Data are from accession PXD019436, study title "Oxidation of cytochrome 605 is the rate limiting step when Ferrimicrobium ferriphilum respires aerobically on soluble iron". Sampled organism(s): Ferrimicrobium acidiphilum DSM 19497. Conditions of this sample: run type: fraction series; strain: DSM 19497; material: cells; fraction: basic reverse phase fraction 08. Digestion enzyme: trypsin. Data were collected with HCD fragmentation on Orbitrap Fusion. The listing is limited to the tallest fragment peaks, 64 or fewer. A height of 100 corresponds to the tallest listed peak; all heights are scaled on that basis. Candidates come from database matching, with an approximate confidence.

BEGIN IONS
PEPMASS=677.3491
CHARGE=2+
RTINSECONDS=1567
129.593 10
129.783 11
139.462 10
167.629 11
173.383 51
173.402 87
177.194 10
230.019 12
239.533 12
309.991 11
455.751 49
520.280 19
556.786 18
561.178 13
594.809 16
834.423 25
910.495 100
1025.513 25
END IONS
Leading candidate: AGLSDPHRPIGSF
Reliability: high, 90%
Mods: none | Elemental formula: C60H92N18O18 | Calculated mass: 1352.6837 Da | Intensity explained: 51% | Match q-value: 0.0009 | Species: Ferrimicrobium acidiphilum | Measured neutral mass: 1352.684 Da | Stretches of unproven order: A1-L3, P6-R8, P9-S12
Fragment matches: y8++ = 455.75, y5+ = 520.28, y10++ = 556.79, b12++ = 594.81, b8+ = 834.42, y8+ = 910.50, y9+ = 1025.51